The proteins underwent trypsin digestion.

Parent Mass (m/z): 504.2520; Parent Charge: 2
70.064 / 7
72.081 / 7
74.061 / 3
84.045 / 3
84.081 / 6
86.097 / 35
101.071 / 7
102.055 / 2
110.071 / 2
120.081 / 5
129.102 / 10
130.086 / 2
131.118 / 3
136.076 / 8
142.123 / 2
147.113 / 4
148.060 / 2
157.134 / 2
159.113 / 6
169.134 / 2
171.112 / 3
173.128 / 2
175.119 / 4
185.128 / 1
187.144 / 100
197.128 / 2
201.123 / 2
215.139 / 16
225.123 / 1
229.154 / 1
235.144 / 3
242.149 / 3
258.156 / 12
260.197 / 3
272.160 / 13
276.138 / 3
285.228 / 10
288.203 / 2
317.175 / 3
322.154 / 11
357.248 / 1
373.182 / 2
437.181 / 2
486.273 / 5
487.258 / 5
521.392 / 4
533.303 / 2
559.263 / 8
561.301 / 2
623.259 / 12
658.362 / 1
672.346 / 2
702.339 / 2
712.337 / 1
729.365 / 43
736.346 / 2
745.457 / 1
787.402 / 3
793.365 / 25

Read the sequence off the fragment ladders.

Precursor m/z 504.2520, charge 2+, neutral mass 1006.489 Da.

y fragments, read from the C-terminus, starting with one water and one proton (19.018):
y1 175.119: +156.101 = R
y2 322.154: +147.035 = M(+15.99)
y3 437.181: +115.027 = D
y4 623.259: +186.078 = W
y5 736.346: +113.087 = L/I
y6 793.365: +57.019 = G
From the final y ion to the full peptide (MH+): 214.13 = a gap that could be L/I + T

The b ladder begins at 1.007 (a proton) and is read from the N-terminus:
b2 215.139: +214.132 = a gap that could be L/I + T
b3 272.160: +57.021 = G

From these steps alone: [gap 214.132]GLWDM(+15.99)R. L is written for L/I.

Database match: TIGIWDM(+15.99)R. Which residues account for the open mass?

The gap of 214.132 is TI, calculated 214.132.
The peptide's calculated mass is 1006.491 Da.

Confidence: high, 99%
Explained peaks: 74.061 a1, 86.097 L/I immonium, 171.112 internal IG, 175.119 y1, 187.144 a2, 197.128 b2-H2O, 215.139 b2, 258.156 y2-CH4SO, 272.160 b3, 322.154 y2, 373.182 y3-CH4SO, 437.181 y3, 559.263 y4-CH4SO, 623.259 y4, 672.346 y5-CH4SO, 729.365 y6-CH4SO, 736.346 y5, 793.365 y6